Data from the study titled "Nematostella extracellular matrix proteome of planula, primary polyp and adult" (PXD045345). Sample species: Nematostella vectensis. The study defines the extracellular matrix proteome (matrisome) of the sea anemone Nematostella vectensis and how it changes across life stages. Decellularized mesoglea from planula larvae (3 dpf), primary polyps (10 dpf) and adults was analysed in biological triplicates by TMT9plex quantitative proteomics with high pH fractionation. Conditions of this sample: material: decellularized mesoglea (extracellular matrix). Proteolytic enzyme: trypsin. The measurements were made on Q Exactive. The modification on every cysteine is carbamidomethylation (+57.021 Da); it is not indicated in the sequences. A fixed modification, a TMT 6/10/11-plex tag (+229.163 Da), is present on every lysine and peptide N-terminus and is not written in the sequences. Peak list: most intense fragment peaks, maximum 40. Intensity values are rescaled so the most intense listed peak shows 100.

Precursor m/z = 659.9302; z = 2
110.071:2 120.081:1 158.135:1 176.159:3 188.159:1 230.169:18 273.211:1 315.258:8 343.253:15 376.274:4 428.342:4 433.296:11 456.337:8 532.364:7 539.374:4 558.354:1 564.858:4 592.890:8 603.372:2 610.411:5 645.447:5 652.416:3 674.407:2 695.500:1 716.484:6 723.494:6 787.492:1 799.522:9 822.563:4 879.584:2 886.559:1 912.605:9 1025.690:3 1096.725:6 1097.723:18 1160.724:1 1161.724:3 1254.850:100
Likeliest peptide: LLM[Oxidation]ALVGK - 99%
Modified residues: oxidation on M3
Elemental formula: C55[13C]8H113N11[15N]2O14S
Precursor error: -0.1 ppm
Cleavages seen: 7 of 7
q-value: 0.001
Precursor neutral mass: 1317.846 Da
Peak identities: 376.27 = y1, 433.30 = y2, 532.36 = y3, 645.45 = y4, 716.48 = y5, 343.25 = b1, 456.34 = b2, 603.37 = b3, 674.41 = b4, 787.49 = b5, 886.56 = b6, 799.52 = y6-CH4SO, 912.61 = y7-CH4SO, 539.37 = b3-CH4SO, 610.41 = b4-CH4SO, 723.49 = b5-CH4SO, 822.56 = b6-CH4SO, 879.58 = b7-CH4SO, 315.26 = a1, 428.34 = a2, 230.17 = tag ion